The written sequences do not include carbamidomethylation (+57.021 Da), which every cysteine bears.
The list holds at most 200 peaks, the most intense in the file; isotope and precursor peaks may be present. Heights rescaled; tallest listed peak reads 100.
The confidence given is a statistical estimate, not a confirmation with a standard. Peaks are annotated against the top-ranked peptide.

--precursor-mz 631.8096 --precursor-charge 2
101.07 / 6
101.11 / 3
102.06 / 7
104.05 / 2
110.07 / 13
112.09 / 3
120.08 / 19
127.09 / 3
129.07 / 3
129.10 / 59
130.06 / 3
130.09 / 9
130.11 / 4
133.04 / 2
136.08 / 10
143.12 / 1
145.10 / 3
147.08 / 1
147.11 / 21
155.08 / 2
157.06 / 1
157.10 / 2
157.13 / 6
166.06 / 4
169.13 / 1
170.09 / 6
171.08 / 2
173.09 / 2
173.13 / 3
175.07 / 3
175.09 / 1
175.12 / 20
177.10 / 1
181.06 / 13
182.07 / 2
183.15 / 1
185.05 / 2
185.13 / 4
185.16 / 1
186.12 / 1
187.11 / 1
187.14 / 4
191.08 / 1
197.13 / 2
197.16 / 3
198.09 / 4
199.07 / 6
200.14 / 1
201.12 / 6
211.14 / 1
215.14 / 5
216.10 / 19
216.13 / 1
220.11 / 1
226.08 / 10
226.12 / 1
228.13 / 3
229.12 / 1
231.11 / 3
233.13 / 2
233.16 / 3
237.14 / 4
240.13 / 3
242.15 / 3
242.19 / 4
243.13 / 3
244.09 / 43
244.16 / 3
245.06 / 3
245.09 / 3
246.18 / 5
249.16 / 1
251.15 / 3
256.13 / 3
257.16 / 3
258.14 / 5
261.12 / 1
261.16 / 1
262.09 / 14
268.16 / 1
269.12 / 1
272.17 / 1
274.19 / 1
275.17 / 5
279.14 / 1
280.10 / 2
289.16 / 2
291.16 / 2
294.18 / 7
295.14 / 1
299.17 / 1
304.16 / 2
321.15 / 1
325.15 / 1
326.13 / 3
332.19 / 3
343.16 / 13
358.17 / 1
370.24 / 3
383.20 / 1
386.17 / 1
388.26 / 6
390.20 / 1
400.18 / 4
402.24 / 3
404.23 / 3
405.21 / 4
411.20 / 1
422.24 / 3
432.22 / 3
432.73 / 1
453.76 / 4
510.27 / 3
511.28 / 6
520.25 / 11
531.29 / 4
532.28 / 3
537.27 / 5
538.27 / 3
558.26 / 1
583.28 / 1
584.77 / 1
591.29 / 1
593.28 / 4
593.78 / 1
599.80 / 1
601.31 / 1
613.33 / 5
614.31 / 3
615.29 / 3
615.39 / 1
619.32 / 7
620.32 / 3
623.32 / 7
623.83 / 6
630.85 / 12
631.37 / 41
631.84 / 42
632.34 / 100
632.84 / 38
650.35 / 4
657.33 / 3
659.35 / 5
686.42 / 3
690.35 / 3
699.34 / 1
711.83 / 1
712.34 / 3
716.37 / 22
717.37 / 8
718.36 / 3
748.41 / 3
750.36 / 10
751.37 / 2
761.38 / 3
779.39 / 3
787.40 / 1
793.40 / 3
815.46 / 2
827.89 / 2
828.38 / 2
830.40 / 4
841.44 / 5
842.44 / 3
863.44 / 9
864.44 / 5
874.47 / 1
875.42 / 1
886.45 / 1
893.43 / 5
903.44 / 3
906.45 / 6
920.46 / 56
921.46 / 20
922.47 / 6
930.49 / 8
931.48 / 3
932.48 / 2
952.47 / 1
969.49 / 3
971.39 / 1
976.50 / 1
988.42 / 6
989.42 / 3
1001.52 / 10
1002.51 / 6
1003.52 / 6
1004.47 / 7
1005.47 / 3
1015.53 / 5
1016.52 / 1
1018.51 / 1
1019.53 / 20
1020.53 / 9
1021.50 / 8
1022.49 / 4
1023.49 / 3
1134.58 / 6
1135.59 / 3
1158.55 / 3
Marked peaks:
- y1 +R, 175.12
- y2 +V, 274.19
- y3 +Q, 402.24
- y4 +E, 531.29
- y5 +Q, 659.35
- y6 +G, 716.37
- y7 +F, 863.44
- y7 2+, 432.22
- y8 +G, 920.46
- y9 +V, 1019.53
- y9 2+, 510.27
- b2 +NE, 244.09
- b3 +V, 343.16
- b4 +G, 400.18
- y2-NH3, 257.16
- y6-NH3, 699.34
- y8-NH3, 903.44
- b2-H2O, 226.08
- b3-H2O, 325.15
- b3-NH3, 326.13
- a2, 216.10
- imm Q, 101.07
- imm E, 102.06
- imm R-NH3, 112.09
- imm F, 120.08
- b2 13C, 245.09
- y6 13C, 717.37
- y7 13C, 864.44
- y8 13C, 921.46
- y8 13C2, 922.47
- y9 13C, 1020.53
Best match: NEVGFGQEQVR [99%]
Theoretical neutral mass: 1261.6051 Da
Mass error: -0.4 ppm
Bonds covered: 9 of 10
Observed mass: 1261.605 Da
Order taken from the database: N1-E2
Another precursor seems to contribute: KLQNEIDQFK (2+, m/z 631.84): y1 147.11, b2 242.19, y2 294.18, y3 422.24, y4 537.27, b5 613.33, y5 650.35, b7 841.44, y7 893.43, y8 1021.50, y9 1134.58

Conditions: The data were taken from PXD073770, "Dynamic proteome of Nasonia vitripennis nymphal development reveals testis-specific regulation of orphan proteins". Taxonomy: Nasonia vitripennis. Cleavage enzyme: trypsin. The experiment used Q Exactive HF as its mass spectrometer.